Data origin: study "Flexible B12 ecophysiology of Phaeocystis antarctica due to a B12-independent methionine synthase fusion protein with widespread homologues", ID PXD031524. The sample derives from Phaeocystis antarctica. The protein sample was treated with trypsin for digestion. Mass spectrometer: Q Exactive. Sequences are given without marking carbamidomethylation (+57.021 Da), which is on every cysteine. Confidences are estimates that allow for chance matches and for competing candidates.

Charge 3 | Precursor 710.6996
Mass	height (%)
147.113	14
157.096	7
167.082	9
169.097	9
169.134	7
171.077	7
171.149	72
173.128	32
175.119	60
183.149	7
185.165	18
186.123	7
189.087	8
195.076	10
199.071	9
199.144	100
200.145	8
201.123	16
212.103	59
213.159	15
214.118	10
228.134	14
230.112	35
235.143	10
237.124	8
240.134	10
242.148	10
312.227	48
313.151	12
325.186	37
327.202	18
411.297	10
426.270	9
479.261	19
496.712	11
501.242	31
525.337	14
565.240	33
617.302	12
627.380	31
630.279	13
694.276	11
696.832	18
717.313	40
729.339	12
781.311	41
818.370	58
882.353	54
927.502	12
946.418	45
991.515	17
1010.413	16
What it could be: {"VVLVNPNIATVQTSEGM[+15.9949]ADR": "secure"}
Chemical formula: C89H152N26O32S | Monoisotopic mass: 2129.0787 Da | Precursor mass error: -0.8 ppm | Backbone bonds with an ion: 10 of 19 | Taxon: Phaeocystis antarctica | Order not shown by the fragments: P6-V11, G16-D19
Ion assignments: 175.12 y1, 565.24 y5, 694.28 y6, 781.31 y7, 882.35 y8, 1010.41 y9, 199.14 b2, 312.23 b3, 411.30 b4, 525.34 b5, 501.24 y5-64, 630.28 y6-64, 717.31 y7-64, 946.42 y9-64, 496.71 y9-18^2, 171.15 a2, 325.19 PNI internal, 327.20 LVN internal, 426.27 VLVN internal